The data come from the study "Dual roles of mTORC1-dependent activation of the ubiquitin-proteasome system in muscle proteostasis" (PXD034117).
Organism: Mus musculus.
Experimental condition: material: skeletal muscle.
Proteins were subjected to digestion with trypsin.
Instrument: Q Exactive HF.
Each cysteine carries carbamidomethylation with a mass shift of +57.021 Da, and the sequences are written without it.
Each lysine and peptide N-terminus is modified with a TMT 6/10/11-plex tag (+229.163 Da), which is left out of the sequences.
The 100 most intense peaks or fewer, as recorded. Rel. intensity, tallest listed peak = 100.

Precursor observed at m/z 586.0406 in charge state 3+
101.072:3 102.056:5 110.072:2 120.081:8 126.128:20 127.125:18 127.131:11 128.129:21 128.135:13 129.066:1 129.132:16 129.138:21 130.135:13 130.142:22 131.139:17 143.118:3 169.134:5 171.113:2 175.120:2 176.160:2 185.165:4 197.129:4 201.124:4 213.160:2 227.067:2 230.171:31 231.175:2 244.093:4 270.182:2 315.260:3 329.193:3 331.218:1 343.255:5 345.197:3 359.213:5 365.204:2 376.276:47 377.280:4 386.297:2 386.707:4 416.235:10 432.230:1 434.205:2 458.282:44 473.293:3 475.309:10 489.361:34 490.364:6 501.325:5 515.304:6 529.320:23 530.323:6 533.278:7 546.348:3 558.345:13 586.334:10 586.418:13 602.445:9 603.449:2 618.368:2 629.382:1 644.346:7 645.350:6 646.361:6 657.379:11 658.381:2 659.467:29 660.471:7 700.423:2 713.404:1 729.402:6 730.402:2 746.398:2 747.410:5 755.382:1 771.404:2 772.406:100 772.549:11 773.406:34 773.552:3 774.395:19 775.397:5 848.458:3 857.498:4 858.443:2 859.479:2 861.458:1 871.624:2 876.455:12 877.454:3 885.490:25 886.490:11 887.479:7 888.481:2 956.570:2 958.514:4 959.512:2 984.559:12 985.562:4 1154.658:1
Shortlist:
* EGLQDIVIGIIK: 0.99
Precursor error: +5.0 ppm | Explained intensity: 71% | Bond coverage: 11 of 11 | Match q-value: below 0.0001 | Protein: Guanylate cyclase soluble subunit beta-1 (Gucy1b1, O54865) | Residues: 140-151 | Taxon: Mus musculus | Measured neutral mass: 1755.100 Da
Assigned peaks: Q immonium at 101.07 | E immonium at 102.06 | reporter ion at 126.13 | reporter ion at 127.13 | reporter ion at 127.13 | reporter ion at 128.13 | reporter ion at 128.14 | reporter ion at 129.13 | reporter ion at 129.14 | reporter ion at 130.14 | reporter ion at 130.14 | reporter ion at 131.14 | int(GL-CO) at 143.12 | int(GL) at 171.11 | int(IV-CO) at 185.17 | int(IV) at 213.16 | cleaved tag at 230.17 | cleaved tag isotope at 231.18 | int(QD) at 244.09 | int(VIG) at 270.18 | a1 at 331.22 | b1 at 359.21 | y1 at 376.28 | y1 isotope at 377.28 | b2 at 416.24 | y2 at 489.36 | y2 isotope at 490.36 | a3 at 501.33 | b3 at 529.32 | b3 isotope at 530.32 | y3 at 602.45 | y3 isotope at 603.45 | a4 at 629.38 | b4 at 657.38 | b4 isotope at 658.38 | y4 at 659.47 | y4 isotope at 660.47 | b5-NH3 at 755.38 | b5 at 772.41 | y5 at 772.55 | b5 isotope at 773.41 | y5 isotope at 773.55 | a6 at 857.50 | y6 at 871.62 | b6 at 885.49 | b6 isotope at 886.49 | a7 at 956.57 | b7 at 984.56 | b7 isotope at 985.56 | b9 at 1154.66